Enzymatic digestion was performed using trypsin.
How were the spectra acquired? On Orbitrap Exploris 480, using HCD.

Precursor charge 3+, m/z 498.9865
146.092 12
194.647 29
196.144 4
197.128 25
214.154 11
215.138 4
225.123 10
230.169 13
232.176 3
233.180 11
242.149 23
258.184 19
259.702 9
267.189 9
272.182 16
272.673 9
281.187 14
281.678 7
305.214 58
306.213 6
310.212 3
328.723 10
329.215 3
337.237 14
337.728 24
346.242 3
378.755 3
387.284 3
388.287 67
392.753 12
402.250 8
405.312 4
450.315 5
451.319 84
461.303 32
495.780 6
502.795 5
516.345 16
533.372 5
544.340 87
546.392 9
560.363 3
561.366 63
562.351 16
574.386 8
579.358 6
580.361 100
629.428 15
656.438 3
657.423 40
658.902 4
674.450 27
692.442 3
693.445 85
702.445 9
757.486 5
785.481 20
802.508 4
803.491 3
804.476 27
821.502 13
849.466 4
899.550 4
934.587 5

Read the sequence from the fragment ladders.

For precursor m/z 498.9865 and charge 3+: neutral mass 1493.938 Da.

y series, C-terminal end first, starting from the mass of water plus a proton (19.018):
y1 451.319: +432.301 = K(+304.21)
y2 580.361: +129.042 = E
y3 693.445: +113.084 = L/I
y4 821.502: +128.057 = Q
y5 934.587: +113.085 = L/I
Final y -> MH+: 560.36 = maybe K(+304.21) + Q; order not shown

Here is the b series, read from the N-terminus and starting from a proton (1.007):
b2 561.366: +560.359 = maybe K(+304.21) + Q; order not shown
b3 674.450: +113.084 = L/I
b4 802.508: +128.058 = Q
Gap from the last b ion to MH+ - H2O: 674.43 = unidentified residues

These steps get as far as [560.359]LQLEK(tmtpro), leaving the gaps open. L stands for leucine or isoleucine, which have the same mass.

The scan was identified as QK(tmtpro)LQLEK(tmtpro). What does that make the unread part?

QK(tmtpro) accounts for the 560.359 gap (calc. 560.361).
Peptide mass: 1493.943 Da (calculated).

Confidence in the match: confident
Ions assigned: y1 451.32, y2 580.36, y3 693.45, y4 821.50, y5 934.59, b2 561.37, b2^2 281.19, b3 674.45, b3^2 337.73, b4 802.51, y2-H2O 562.35, y2-H2O^2 281.68, y4-H2O 803.49, y4-NH3 804.48, y4-H2O^2 402.25, b2-NH3 544.34, b2-H2O^2 272.18, b2-NH3^2 272.67, b3-H2O 656.44, b3-NH3 657.42, b3-H2O^2 328.72, b3-NH3^2 329.22, b4-NH3 785.48, b4-H2O^2 392.75, a2 533.37, internal LQ-CO 214.15, internal LQ 242.15, internal K(tmtpro)L 546.39, intact tag 305.21